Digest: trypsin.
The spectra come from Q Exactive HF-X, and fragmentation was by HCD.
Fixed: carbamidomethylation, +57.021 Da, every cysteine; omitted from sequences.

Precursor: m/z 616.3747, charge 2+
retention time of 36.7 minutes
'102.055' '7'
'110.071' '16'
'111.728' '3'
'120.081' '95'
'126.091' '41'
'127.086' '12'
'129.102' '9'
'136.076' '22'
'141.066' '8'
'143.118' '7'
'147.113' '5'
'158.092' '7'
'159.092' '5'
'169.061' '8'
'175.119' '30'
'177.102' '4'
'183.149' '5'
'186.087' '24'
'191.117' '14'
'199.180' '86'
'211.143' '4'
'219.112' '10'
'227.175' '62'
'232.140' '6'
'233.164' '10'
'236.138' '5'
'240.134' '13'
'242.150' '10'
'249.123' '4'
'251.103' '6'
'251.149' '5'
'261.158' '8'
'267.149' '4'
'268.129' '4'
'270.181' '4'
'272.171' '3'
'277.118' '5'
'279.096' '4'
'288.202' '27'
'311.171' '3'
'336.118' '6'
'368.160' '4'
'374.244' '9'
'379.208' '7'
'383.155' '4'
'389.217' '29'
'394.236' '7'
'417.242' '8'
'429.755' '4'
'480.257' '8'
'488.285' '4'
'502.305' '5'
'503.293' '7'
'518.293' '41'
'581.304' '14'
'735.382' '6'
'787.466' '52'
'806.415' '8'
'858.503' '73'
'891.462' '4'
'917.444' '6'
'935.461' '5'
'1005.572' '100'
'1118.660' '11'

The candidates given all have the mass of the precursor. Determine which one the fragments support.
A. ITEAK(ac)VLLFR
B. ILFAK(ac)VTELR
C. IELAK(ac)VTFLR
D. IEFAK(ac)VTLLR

It is B, ILFAK(ac)VTELR. Matching the b and y ions to the spectrum gives 2 for A, 13 for B, 3 for C and 3 for D.

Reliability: confident, 99%
Assigned peaks: 175.12 is y(1) | 288.20 is y(2) | 417.24 is y(3) | 518.29 is y(4) | 787.47 is y(6) | 394.24 is y(6)²⁺ | 858.50 is y(7) | 429.76 is y(7)²⁺ | 1005.57 is y(8) | 503.29 is y(8)²⁺ | 1118.66 is y(9) | 227.18 is b(2) | 374.24 is b(3) | 158.09 is y(1)-NH3 | 199.18 is a(2) | 191.12 is int(FA-CO) | 219.11 is int(FA) | 233.16 is int(LF-CO) | 242.15 is int(AK(ac)) | 261.16 is int(LF) | 270.18 is int(K(ac)V) | 389.22 is int(FAK(ac)) | 488.29 is int(FAK(ac)V) | 502.31 is int(LFAK(ac)) | 102.06 is imm. E | 120.08 is imm. F | 126.09 is imm. K(ac)-NH3 | 143.12 is imm. K(ac)